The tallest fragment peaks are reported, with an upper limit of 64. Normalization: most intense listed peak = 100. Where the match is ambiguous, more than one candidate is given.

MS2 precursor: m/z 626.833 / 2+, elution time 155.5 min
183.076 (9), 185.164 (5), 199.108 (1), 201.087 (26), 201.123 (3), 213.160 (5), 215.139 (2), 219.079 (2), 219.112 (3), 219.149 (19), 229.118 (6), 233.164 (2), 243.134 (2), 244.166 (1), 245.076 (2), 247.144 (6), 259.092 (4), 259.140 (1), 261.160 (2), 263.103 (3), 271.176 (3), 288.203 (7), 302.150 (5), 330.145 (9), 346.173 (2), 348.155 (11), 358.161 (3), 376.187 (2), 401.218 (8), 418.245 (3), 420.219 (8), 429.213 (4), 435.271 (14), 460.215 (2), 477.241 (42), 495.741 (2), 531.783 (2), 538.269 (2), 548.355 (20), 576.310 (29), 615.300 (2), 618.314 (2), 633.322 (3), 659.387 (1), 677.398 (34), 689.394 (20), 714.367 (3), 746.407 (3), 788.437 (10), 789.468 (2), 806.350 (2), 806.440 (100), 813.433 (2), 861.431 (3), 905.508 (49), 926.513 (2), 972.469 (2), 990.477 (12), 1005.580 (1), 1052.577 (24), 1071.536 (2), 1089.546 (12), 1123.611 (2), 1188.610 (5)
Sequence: EAFVEELFIR - firm, 99%
Formula: C59H89N13O17
Share of listed intensity explained: 64%
Bonds covered: 8 of 9
From protein: Deoxyribodipyrimidine photo-lyase (phr, Q8KF21)
Observed mass: 1251.651 Da
Explained peaks: 288.20 y(2)+; 435.27 y(3)+; 548.36 y(4)+; 677.40 y(5)+; 806.44 y(6)+; 905.51 y(7)+; 1052.58 y(8)+; 1123.61 y(9)+; 201.09 b(2)+; 348.16 b(3)+; 271.18 y(2)-NH3+; 418.25 y(3)-NH3+; 659.39 y(5)-H2O+; 183.08 b(2)-H2O+; 330.15 b(3)-H2O+; 429.21 b(4)-H2O+; 618.31 precursor-NH3++; 201.12 internal VE-CO; 215.14 internal EL-CO; 219.11 internal AF; 219.15 internal FV-CO; 229.12 internal VE; 233.16 internal LF-CO; 243.13 internal EL; 247.14 internal FV; 259.09 internal EE; 261.16 internal LF; 358.16 internal VEE
Apparently also in the isolation window: FDIKEIDEVVLVGGSTR, 3+, precursor 626.34. Ions: 263.10 b(2)+; 376.19 b(3)+; 420.22 y(4)+; 477.24 y(5)+; 576.31 y(6)+; 633.32 b(5)+; 689.39 y(7)+; 746.41 b(6)+; 861.43 b(7)+; 990.48 b(8)+; 1089.55 b(9)+; 1188.61 b(10)+

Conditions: In terms of species, the sample is from Chlorobaculum tepidum TLS. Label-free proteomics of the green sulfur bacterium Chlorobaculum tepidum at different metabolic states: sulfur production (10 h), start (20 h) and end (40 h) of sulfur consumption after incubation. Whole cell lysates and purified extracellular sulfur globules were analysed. The sample: material: whole cell lysate; time: 20 hours post incubation. Digest: trypsin. Peptide fragmentation: HCD.